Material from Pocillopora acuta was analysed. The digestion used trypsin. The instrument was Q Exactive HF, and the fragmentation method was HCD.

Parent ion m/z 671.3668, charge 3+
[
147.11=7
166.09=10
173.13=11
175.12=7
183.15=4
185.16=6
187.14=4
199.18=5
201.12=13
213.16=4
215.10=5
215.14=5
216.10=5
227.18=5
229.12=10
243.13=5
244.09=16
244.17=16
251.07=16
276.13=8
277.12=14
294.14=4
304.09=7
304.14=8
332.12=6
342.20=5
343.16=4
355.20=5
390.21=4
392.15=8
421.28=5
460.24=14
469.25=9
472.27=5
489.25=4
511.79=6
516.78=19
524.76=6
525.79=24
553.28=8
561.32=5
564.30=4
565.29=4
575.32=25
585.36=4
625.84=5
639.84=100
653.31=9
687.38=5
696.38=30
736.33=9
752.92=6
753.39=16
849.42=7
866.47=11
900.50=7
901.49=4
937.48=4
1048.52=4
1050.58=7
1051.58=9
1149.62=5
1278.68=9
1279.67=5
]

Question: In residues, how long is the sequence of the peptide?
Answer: It contains 18 residues.

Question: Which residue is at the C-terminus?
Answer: Phenylalanine, symbol F.

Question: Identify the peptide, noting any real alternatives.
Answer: SSRPHVATTLVELLVDQF
Conf.: 0.99
Could also be: none

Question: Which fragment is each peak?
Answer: 166.09 -> y1; 185.16 -> int. LV-CO; 187.14 -> int. TL-CO; 199.18 -> int. LL-CO; 201.12 -> int. VE-CO; 213.16 -> int. LV; 215.10 -> int. VD; 215.14 -> int. TL; 216.10 -> int. DQ-CO; 227.18 -> int. LL; 229.12 -> int. VE; 243.13 -> int. EL; 244.09 -> int. DQ; 276.13 -> y2-H2O; 277.12 -> y2-NH3; 294.14 -> y2; 342.20 -> int. LVE; 343.16 -> int. VDQ; 392.15 -> y3-NH3; 460.24 -> b9-H2O++; 469.25 -> b9++; 516.78 -> b10-H2O++; 525.79 -> b10++; 565.29 -> b5; 575.32 -> b11++; 639.84 -> b12++; 687.38 -> b13-H2O++; 696.38 -> b13++; 752.92 -> b14++; 937.48 -> b9; 1050.58 -> b10; 1051.58 -> b10 isotope; 1149.62 -> b11; 1278.68 -> b12

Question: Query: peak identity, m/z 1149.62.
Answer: Ion: b11. m/z: 1149.62. Corresponds to the first 11 residues (SSRPHVATTLV), charge 1+.

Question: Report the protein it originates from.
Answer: AP-2 complex subunit alpha (pdam_00005105, A0A3M6TN66, Pocillopora damicornis), residues 861 to 878 (shared; other genes: 1).

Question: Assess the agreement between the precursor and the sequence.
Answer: The theoretical m/z is 671.3652, which gives an error of +2.3 ppm.